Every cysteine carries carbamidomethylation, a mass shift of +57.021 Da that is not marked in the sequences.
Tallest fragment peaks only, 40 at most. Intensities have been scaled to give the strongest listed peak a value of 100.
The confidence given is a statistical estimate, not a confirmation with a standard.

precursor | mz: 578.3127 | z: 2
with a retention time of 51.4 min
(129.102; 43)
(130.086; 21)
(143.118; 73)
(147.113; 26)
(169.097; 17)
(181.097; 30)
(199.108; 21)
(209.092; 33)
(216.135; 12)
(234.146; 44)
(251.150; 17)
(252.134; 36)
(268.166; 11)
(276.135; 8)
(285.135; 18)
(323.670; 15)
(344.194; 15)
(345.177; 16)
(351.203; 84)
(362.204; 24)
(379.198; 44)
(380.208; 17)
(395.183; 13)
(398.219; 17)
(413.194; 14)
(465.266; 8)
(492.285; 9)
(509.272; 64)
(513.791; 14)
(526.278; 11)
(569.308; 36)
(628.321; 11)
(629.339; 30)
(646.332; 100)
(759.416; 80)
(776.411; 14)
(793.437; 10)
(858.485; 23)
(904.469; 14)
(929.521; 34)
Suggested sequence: EPAVIHFQSK
Estimated probability: 0.99
Modified residues: none
Molecular formula: C53H82N14O15
Matched intensity: 78%
Backbone bonds with an ion: 9 of 9
Precursor neutral mass: 1154.611 Da
Order not fixed by the main ion series: none
Annotated peaks: y5 = 646.332, y6 = 759.416, y4 = 509.272, b4-H2O = 379.198, y2 = 234.146, y1-H2O = 129.102, p-H2O^2+ = 569.308, y8 = 929.521, b2-H2O = 209.092, b6-H2O = 629.339, y1 = 147.113, y3 = 362.204, y7 = 858.485, y1-NH3 = 130.086, a2 = 199.108, int. HF = 285.135, int. PA = 169.097, int. IH = 251.150, y6^2+ = 380.208, int. IHF = 398.219, y3-NH3 = 345.177, y3-H2O = 344.194, y5^2+ = 323.670, b8-H2O = 904.469, y9^2+ = 513.791, int. HFQ = 413.194, b7-H2O = 776.411, y2-H2O = 216.135, y5-H2O = 628.321, int. IHFQ = 526.278, int. PAV = 268.166, b5-H2O = 492.285, int. FQ = 276.135, y8^2+ = 465.266

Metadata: Sample organism: Bombyx mori. The sample: material: whole animal; time: egg, freshly laid (white); stage: egg. Peptides were produced with trypsin as the protease. The fragmentation method was HCD, and the measurements were made on Orbitrap Exploris 480.